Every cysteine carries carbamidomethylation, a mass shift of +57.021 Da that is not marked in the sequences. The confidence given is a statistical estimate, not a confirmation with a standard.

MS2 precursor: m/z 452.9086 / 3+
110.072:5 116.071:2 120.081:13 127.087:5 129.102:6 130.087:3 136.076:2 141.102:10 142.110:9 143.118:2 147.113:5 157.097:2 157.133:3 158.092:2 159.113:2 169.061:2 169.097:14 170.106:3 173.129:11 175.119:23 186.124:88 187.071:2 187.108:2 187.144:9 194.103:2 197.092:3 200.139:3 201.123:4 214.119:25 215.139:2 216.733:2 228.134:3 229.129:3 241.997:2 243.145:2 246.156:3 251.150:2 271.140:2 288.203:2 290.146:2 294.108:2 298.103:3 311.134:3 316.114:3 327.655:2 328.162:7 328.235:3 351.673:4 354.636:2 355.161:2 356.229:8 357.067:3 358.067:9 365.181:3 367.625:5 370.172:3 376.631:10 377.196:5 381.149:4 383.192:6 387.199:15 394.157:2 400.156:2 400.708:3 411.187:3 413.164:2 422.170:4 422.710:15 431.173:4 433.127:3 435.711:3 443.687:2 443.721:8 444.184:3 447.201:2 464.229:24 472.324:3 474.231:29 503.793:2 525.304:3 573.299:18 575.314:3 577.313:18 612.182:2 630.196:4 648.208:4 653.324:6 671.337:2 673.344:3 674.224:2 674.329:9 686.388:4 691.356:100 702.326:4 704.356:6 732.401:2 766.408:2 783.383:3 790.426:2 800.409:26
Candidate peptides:
  EGEIK(+114.04)IVSPDR, high, 99%
Modifications: a diglycine remnant of ubiquitin on K5; Calculated monoisotopic mass: 1355.7045 Da; Matched intensity: 20%; Bonds covered: 8 of 10; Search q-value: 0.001; Species: Phaffia rhodozyma; Measured neutral mass: 1355.704 Da; Residues the ladder does not order: E1-G2, I4-K5
Marked peaks:
y1: 175.12
y2: 290.15
y3: 387.20
y3^2+: 194.10
y4: 474.23
y5: 573.30
y6: 686.39
b2: 187.07
b3: 316.11
b5: 671.34
y1-17: 158.09
y3-17: 370.17
y9-17^2+: 577.31
b2-18: 169.06
b3-18: 298.10
b4-18: 411.19
b5-18: 653.32
b5-17^2+: 327.66
b6-18: 766.41
Further peaks fit a co-eluting peptide: NVNLSMAR/2 at m/z 452.74, with b2 214.12, y2 246.16, b3 328.16, y3 377.20, y4 464.23, y6 691.36, y7 790.43

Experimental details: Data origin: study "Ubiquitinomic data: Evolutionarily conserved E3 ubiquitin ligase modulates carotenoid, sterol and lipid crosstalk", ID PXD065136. The sample was sourced from Phaffia rhodozyma. Conditions of this sample: strain: CBS 6938; genotype: wild type; material: cells; time: 12 h culture; extract: K-ε-GG ubiquitin remnant peptide enrichment. Proteolytic enzyme: trypsin. Acquisition: HCD on Q Exactive HF-X.